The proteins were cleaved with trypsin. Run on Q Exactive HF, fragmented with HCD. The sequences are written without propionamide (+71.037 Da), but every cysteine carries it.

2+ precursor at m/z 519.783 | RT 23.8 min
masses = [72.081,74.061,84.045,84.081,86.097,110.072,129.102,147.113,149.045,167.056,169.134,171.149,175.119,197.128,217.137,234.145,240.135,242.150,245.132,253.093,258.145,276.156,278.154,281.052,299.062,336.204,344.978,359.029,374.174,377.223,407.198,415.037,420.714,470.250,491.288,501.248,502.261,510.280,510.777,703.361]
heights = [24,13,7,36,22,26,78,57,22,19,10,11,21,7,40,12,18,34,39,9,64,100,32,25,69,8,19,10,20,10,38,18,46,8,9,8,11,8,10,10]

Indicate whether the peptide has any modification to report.
No reportable modification.

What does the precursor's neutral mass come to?
Evaluating 2 × (m/z − 1.00728) gives 1037.551 Da.

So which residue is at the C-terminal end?
The residue is lysine (K).

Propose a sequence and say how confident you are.
VVHETPAASK
Match probability: 0.99

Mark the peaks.
| m/z | ion |
|---|---|
| 147.113 | y1 |
| 234.145 | y2 |
| 703.361 | y7 |
| 420.714 | y8²⁺ |
| 470.250 | y9²⁺ |
| 336.204 | b3 |
| 129.102 | y1-H2O |
| 171.149 | a2 |
| 510.777 | prec-H2O²⁺ |
| 240.135 | internal PAA |
| 72.081 | V immonium |
| 74.061 | T immonium |
| 84.045 | E-H2O immonium |
| 84.081 | K-NH3 immonium |
| 110.072 | H immonium |

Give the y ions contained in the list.
y1, y2, y7, y8 and y9.

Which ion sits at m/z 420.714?
Ion y8²⁺ is the peak at m/z 420.714: the last 8 residues (HETPAASK), charge 2+.

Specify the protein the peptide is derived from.
BTB/POZ domain-containing protein 1 (BTBD1, Q9H0C5), residues 444 to 453.